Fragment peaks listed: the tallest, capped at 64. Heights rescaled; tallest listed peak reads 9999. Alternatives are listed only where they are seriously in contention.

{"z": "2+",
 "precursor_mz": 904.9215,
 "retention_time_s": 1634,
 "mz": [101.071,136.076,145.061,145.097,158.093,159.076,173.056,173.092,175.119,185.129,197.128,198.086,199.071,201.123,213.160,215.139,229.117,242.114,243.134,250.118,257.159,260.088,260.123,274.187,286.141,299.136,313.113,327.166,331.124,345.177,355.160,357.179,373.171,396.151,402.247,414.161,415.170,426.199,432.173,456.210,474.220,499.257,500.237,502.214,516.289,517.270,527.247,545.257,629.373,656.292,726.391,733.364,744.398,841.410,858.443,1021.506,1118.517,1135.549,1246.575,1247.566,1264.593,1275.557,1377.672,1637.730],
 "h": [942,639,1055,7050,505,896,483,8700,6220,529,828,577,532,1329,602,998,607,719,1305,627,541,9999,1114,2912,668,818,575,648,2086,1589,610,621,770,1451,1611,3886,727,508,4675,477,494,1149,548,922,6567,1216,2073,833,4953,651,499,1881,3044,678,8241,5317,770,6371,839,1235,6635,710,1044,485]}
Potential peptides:
1. TASGDIENYNDINQVR: 99%
Chemical formula: C74H117N23O30 | Calculated mass: 1807.8337 Da | Mass error: -2.9 ppm | Measured neutral mass: 1807.828 Da
Annotation: imm(Q) at 101.07 | imm(Y) at 136.08 | int. SG at 145.06 | a2 at 145.10 | y1-NH3 at 158.09 | int. AS at 159.08 | int. GD at 173.06 | b2 at 173.09 | y1 at 175.12 | int. DI-CO at 201.12 | int. IE-CO at 215.14 | int. DI at 229.12 | b3-H2O at 242.11 | int. IE at 243.13 | y2-NH3 at 257.16 | int. SGD at 260.09 | b3 at 260.12 | y2 at 274.19 | int. GDI at 286.14 | b4-H2O at 299.14 | int. ASGD at 331.12 | int. IEN at 357.18 | int. SGDI at 373.17 | y3 at 402.25 | b5-H2O at 414.16 | b5 at 432.17 | y4 at 516.29 | b6-H2O at 527.25 | b6 at 545.26 | y5 at 629.37 | b7-H2O at 656.29 | y6-H2O at 726.39 | y6 at 744.40 | y7-NH3 at 841.41 | y7 at 858.44 | y8 at 1021.51 | y9-NH3 at 1118.52 | y9 at 1135.55 | y10-H2O at 1246.58 | y10-NH3 at 1247.57 | y10 at 1264.59 | b12-H2O at 1275.56 | y11 at 1377.67

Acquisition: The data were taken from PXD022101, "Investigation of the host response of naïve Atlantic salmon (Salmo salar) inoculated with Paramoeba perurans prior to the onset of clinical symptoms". Taxon: Salmo salar. Proteolysis: trypsin. Fragmentation by HCD; spectra measured on Q Exactive.